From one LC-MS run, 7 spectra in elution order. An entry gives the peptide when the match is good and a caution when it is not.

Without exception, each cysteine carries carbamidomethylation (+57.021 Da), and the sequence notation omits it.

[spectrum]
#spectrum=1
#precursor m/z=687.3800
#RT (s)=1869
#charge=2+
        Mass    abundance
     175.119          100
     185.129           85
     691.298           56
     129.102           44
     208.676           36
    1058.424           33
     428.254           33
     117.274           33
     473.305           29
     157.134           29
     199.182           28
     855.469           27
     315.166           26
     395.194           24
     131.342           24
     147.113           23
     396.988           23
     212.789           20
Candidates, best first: unknown

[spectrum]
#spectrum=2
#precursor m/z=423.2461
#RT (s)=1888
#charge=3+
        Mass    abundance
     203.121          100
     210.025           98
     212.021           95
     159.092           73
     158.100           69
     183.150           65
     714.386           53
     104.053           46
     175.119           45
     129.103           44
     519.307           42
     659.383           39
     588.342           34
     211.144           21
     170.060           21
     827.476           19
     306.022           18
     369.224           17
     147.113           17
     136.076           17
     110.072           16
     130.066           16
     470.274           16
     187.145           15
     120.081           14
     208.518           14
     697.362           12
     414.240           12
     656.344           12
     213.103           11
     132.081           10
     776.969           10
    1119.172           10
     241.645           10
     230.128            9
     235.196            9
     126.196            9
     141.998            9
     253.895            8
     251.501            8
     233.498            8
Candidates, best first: unassigned

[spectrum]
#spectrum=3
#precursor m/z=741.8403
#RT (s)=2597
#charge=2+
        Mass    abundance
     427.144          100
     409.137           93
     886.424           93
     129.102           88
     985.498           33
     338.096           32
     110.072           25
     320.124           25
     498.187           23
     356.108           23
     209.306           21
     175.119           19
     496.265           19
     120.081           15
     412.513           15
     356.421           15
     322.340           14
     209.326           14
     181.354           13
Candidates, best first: unidentified

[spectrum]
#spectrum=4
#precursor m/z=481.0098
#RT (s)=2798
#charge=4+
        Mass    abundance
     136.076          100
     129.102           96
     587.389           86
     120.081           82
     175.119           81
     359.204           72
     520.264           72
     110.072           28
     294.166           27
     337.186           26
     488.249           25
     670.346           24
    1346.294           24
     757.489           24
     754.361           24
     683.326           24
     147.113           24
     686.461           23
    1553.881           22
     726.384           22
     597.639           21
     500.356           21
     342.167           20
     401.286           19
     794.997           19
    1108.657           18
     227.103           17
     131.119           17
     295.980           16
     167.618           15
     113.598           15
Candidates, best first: none found
Seems to contain ions of: RHPEYAVSVLLR (3+), giving 175.119 y1, 294.166 b2, 401.286 y3, 500.356 y4, 520.264 b4, 587.389 y5, 683.326 b5, 686.461 y6, 754.361 b6, 757.489 y7

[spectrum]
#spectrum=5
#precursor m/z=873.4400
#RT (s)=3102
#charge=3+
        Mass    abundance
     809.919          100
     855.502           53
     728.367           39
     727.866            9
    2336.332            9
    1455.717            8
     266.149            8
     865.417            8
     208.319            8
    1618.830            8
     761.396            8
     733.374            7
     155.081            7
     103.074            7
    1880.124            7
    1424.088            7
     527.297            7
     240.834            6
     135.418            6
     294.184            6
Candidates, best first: not identified

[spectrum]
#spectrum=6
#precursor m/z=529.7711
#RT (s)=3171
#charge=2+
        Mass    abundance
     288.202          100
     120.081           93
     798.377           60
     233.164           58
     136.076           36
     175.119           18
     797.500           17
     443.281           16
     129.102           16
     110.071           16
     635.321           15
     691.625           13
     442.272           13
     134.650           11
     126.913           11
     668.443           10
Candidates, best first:
- LFYTMDIR [high]
Ions assigned: 120.081 immonium F, 136.076 immonium Y, 175.119 y1, 233.164 a2, 288.202 y2, 635.321 y5, 798.377 y6

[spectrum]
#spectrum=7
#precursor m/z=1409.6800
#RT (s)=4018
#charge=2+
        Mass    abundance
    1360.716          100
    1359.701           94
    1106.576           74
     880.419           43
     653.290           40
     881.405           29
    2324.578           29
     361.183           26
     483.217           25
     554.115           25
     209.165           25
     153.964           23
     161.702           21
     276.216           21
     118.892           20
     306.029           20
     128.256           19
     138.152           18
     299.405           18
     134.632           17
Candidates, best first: no reliable match

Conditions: In terms of species, the sample is from Homo sapiens. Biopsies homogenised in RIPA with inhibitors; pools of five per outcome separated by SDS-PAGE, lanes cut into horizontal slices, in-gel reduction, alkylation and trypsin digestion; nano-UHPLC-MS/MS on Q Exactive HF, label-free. Conditions of this sample: run type: fraction series; material: kidney cortex biopsy, pooled; fraction: gel slice 10. The digesting enzyme was trypsin. The measurements were made on Q Exactive HF.